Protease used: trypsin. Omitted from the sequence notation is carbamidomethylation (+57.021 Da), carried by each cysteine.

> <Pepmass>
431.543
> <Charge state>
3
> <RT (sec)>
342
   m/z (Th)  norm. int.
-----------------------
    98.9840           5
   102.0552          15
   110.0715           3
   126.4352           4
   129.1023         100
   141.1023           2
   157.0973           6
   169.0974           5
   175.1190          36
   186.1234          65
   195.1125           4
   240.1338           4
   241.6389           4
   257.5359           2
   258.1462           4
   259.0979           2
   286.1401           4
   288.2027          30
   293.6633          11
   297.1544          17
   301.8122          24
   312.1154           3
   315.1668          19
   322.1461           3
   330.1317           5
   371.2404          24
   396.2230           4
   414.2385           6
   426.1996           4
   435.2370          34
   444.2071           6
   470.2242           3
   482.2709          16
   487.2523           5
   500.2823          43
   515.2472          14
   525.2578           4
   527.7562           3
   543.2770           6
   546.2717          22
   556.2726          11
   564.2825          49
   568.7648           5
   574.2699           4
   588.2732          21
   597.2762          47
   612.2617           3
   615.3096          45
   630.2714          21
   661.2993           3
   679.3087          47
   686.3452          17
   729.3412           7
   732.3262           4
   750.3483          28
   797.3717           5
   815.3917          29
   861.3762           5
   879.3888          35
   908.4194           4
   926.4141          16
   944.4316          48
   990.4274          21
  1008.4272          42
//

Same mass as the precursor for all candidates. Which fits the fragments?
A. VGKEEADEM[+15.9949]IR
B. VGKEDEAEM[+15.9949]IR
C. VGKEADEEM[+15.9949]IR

A
Matches among the b and y ions: 14 for A, 11 for B and 11 for C.

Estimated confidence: confident
Assignments: 102.0552 = Imm-E, 129.1023 = a2+, 157.0973 = b2+, 175.1190 = y1+, 186.1234 = int. GK, 240.1338 = int. KE-H2O, 258.1462 = int. KE, 288.2027 = y2+, 297.1544 = int. GKE-H2O, 315.1668 = int. GKE, 330.1317 = int. EEA, 371.2404 = y3-CH4SO+, 396.2230 = b4-H2O+, 414.2385 = b4+, 435.2370 = y3+, 444.2071 = int. GKEE, 500.2823 = y4-CH4SO+, 543.2770 = b5+, 546.2717 = y4-H2O+, 564.2825 = y4+, 568.7648 = y9++, 588.2732 = y10-H2O++, 597.2762 = y10++, 615.3096 = y5-CH4SO+, 661.2993 = y5-H2O+, 679.3087 = y5+, 686.3452 = y6-CH4SO+, 729.3412 = b7+, 750.3483 = y6+, 815.3917 = y7-CH4SO+, 861.3762 = y7-H2O+, 879.3888 = y7+, 944.4316 = y8-CH4SO+, 990.4274 = y8-H2O+, 1008.4272 = y8+